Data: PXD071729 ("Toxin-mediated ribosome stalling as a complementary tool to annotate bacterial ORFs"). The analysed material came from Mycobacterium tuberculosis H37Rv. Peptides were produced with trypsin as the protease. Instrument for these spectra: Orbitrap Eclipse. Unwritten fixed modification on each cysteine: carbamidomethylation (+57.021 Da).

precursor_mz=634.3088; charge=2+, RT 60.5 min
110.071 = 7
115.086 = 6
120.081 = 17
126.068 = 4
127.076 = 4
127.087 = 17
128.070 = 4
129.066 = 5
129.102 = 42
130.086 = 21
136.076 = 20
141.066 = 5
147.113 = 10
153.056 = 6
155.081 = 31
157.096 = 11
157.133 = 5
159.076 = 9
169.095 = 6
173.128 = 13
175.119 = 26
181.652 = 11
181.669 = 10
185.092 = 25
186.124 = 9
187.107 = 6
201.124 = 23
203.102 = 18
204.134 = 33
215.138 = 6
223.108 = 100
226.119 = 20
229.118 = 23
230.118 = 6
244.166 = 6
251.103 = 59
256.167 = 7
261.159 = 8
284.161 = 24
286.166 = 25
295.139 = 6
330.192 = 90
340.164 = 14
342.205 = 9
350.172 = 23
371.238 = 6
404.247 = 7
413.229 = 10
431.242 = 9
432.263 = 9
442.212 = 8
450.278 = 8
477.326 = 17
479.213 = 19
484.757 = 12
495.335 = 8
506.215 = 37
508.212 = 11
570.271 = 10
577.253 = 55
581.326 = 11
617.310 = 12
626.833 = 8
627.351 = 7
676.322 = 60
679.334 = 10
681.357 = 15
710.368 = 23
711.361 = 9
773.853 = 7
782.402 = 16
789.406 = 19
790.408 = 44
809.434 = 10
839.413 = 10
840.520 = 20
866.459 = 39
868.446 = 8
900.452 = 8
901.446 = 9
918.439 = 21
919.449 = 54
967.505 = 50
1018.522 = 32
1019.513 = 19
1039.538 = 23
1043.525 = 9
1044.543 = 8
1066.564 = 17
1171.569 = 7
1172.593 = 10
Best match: SYVEIVAGCNR (secure, 99%)
Modified residues: only the fixed ones
Elemental formula: C53H86N16O18S
Mass error: +0.3 ppm
Share of listed intensity explained: 26%
Bonds covered: 7 of 10
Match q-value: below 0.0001
From protein: ESX-3 secretion-associated protein EspG3 (espG3, P9WJC7)
Species: Mycobacterium tuberculosis
Observed mass: 1266.603 Da
Residues the ladder does not order: S1-Y2, G8-N10
Peak identities: y1 at 175.119, y4 at 506.215, y5 at 577.253, y6 at 676.322, y7 at 789.406, b2 at 251.103, b3 at 350.172, b4 at 479.213, a2 at 223.108, internal VEI at 342.205, Y immonium at 136.076